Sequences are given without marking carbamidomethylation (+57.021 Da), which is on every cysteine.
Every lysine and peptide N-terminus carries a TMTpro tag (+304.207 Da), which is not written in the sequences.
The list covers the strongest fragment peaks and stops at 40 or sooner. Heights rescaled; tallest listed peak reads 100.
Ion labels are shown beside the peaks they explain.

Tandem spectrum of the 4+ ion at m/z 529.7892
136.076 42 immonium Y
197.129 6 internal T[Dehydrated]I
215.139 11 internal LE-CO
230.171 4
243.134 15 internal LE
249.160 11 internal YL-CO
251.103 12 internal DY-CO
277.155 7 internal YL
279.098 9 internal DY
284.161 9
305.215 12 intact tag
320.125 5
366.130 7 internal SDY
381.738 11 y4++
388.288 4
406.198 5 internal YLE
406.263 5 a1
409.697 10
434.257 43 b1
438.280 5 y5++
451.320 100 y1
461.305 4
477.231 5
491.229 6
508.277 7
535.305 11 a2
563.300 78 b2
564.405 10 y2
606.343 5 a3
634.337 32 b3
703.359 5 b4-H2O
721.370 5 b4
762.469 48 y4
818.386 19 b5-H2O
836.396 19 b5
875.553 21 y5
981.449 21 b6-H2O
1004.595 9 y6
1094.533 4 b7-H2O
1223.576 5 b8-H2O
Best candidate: EEASDYLELDT[Dehydrated]IK
Match confidence: 60%
Not ruled out: EEASDYLELD[Dehydrated]TIK, probability 30%
The site of the modification is ambiguous.
Protein match: Endoplasmin (Hsp90b1, P08113)
Residues: 253-265

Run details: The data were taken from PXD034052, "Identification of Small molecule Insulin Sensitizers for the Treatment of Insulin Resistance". Organism: Mus musculus. The protein sample was treated with trypsin for digestion. Acquisition details: instrument Orbitrap Eclipse, fragmentation HCD.